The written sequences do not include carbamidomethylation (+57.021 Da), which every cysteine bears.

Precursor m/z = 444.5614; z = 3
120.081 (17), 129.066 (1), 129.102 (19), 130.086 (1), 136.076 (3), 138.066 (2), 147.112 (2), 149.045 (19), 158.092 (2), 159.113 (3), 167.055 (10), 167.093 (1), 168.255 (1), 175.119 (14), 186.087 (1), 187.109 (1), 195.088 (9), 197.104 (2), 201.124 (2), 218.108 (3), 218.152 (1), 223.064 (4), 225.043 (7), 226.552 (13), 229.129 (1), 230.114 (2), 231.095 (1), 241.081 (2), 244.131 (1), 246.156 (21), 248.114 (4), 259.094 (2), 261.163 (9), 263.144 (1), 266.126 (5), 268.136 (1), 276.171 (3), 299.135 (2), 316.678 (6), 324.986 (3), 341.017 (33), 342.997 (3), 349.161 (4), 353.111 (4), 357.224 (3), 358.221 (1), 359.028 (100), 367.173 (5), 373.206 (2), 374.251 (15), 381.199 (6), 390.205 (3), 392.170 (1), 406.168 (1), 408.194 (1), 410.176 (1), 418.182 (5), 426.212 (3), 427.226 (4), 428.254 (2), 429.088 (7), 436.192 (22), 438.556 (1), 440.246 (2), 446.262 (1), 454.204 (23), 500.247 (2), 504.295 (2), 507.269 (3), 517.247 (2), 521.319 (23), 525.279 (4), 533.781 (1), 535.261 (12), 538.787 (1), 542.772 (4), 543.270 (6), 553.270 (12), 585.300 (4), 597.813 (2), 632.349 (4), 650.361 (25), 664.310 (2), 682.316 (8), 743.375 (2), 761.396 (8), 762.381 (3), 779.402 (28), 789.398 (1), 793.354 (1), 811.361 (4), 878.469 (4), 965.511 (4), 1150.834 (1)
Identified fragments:
* 175.119 = y1+ +R
* 246.156 = y2+ +A
* 374.251 = y3+ +K
* 521.319 = y4+ +F
* 261.163 = y4++
* 650.361 = y5+ +E
* 779.402 = y6+ +E
* 390.205 = y6++
* 878.469 = y7+ +V
* 965.511 = y8+ +S
* 533.781 = y9++ +T
* 597.813 = y11++ +GA
* 195.088 = b2+ +HG
* 266.126 = b3+ +A
* 367.173 = b4+ +T
* 454.204 = b5+ +S
* 553.270 = b6+ +V
* 682.316 = b7+ +E
* 811.361 = b8+ +E
* 158.092 = y1-NH3+
* 229.129 = y2-NH3+
* 357.224 = y3-NH3+
* 504.295 = y4-NH3+
* 632.349 = y5-H2O+
* 316.678 = y5-H2O++
* 761.396 = y6-H2O+
* 762.381 = y6-NH3+
* 381.199 = y6-H2O++
* 248.114 = b3-H2O+
* 349.161 = b4-H2O+
* 436.192 = b5-H2O+
* 535.261 = b6-H2O+
* 268.136 = b6-H2O++
* 664.310 = b7-H2O+
* 793.354 = b8-H2O+
* 167.093 = a2+
* 426.212 = a5+
* 525.279 = a6+
* 438.556 = prec-H2O+++
* 129.066 = GA internal
* 159.113 = SV-CO internal
* 187.109 = SV internal
* 230.114 = GAT internal
* 241.081 = EE-H2O internal
* 259.094 = EE internal
* 276.171 = FK internal
* 120.081 = imm. F
Peptide call: HGATSVEEFKAR
Reliability: near certain
Next best: -
Chemical formula: C57H90N18O19 | Theoretical neutral mass: 1330.6630 Da | Explained intensity: 53% | Cleavages seen: 11 of 11 | From protein: Glutamate--tRNA ligase (gltX, A0ABX5QQB2) | Location: 260-271 | Precursor neutral mass: 1330.662 Da

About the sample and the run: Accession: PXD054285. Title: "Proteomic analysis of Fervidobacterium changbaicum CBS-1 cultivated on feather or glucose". Organism of origin: Fervidobacterium changbaicum. Sample conditions: strain: CBS-1; genome: CP026721. The digesting enzyme was trypsin. Which instrument? Orbitrap Exploris 480.